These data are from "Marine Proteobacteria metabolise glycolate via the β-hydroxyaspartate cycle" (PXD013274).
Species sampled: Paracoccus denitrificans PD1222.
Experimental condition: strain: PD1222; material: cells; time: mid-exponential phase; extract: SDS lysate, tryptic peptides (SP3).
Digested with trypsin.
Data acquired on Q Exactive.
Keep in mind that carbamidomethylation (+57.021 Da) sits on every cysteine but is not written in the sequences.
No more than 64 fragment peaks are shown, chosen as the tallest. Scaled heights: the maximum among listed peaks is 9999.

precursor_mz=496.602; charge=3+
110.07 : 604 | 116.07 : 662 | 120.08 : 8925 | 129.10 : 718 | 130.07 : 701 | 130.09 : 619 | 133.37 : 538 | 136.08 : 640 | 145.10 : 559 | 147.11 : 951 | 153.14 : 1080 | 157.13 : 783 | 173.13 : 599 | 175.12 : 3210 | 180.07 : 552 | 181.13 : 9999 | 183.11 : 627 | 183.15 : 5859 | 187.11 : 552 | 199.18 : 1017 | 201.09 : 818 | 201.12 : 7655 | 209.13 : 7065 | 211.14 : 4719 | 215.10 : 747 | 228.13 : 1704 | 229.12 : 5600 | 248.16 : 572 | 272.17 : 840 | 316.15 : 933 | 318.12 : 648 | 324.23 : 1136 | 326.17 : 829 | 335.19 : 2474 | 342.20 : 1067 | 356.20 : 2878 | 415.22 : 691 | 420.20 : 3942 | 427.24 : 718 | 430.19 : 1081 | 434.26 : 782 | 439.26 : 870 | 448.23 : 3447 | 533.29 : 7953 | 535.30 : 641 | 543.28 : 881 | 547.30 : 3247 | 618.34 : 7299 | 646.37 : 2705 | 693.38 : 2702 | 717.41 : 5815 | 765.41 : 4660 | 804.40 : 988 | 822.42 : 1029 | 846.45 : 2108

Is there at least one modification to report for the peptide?
No, nothing to report.

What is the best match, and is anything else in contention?
#1 LSDVQVEAILNMR [0.99]

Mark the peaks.
y1 = 175.12; y3 = 420.20; y4 = 533.29; y5 = 646.37; y6 = 717.41; y7 = 846.45; b2 = 201.12; b3 = 316.15; b4 = 415.22; b5 = 543.28; b2-H2O = 183.11; a2 = 173.13; internal SDVQ = 430.19

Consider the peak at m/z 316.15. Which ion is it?
mz=316.15; ion=b3; description=the first 3 residues (LSD), charge 1+

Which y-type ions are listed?
y1, y3, y4, y5, y6 and y7.

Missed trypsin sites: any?
No missed sites.